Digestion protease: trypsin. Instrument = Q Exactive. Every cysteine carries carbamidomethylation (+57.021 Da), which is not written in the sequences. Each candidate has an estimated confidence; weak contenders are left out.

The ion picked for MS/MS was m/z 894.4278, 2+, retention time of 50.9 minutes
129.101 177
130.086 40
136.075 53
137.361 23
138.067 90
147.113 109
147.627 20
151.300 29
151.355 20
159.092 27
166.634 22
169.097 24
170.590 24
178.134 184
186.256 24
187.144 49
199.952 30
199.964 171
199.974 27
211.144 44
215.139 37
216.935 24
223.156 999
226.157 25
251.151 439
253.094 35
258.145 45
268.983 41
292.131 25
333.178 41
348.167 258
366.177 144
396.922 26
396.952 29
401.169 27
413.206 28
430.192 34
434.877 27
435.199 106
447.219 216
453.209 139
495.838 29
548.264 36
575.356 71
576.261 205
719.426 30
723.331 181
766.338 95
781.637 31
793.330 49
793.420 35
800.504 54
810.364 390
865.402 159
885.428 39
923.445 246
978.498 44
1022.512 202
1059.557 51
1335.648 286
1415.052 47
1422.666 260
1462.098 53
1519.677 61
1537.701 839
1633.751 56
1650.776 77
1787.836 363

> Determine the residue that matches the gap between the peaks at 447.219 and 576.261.
Difference 129.042, in line with glutamate (E) (residue mass 129.043).

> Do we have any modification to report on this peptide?
No reportable modification.

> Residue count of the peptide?
Residue count: 16.

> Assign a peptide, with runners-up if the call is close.
HIDSPTDVLSFENGEK [0.99]

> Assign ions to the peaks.
- y1-H2O, 129.101
- y1-NH3, 130.086
- y1, 147.113
- a2, 223.156
- b2, 251.151
- y2-H2O, 258.145
- y3, 333.178
- b3-H2O, 348.167
- b3, 366.177
- DSPT internal, 401.169
- IDSP internal, 413.206
- y4-NH3, 430.192
- b4-H2O, 435.199
- y4, 447.219
- b4, 453.209
- y5, 576.261
- y6, 723.331
- b7, 766.338
- y7-NH3, 793.330
- y7, 810.364
- b8, 865.402
- precursor-H2O(2+), 885.428
- y8, 923.445
- b9, 978.498
- y9, 1022.512
- y12, 1335.648
- y13, 1422.666
- y14-H2O, 1519.677
- y14, 1537.701
- y15-NH3, 1633.751
- y15, 1650.776
- precursor, 1787.836

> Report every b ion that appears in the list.
b2, b3, b4, b7, b8 and b9.